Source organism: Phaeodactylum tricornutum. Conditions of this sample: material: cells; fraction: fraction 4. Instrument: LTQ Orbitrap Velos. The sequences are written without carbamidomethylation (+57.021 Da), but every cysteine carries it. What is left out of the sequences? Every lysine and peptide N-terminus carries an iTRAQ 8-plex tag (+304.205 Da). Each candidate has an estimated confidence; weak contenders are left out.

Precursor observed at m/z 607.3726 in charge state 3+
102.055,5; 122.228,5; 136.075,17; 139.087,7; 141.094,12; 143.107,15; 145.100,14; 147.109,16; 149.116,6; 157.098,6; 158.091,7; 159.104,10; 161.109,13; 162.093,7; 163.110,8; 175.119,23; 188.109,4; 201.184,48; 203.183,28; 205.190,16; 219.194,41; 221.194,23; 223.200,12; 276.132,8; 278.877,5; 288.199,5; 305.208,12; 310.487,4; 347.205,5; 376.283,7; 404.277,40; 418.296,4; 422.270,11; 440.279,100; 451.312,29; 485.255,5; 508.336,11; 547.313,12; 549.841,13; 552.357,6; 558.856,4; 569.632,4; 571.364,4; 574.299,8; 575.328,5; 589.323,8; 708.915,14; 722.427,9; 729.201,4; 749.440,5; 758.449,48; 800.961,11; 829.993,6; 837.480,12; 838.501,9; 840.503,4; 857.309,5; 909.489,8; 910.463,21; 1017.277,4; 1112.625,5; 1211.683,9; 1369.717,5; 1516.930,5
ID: VFKDDVGK - 99%
Modifications: only the fixed ones
Monoisotopic mass: 1819.0972 Da
Precursor error: -0.7 ppm
Explained intensity: 16%
Cleavages seen: 4 of 7
Precursor neutral mass: 1819.096 Da
Order not fixed by the main ion series: F2-D4, D5-V6
Explained peaks: 451.312 y1, 508.336 y2, 722.427 y4, 708.915 y7(2+), 404.277 b1, 549.841 b4(2+), 376.283 a1, 305.208 cleaved tag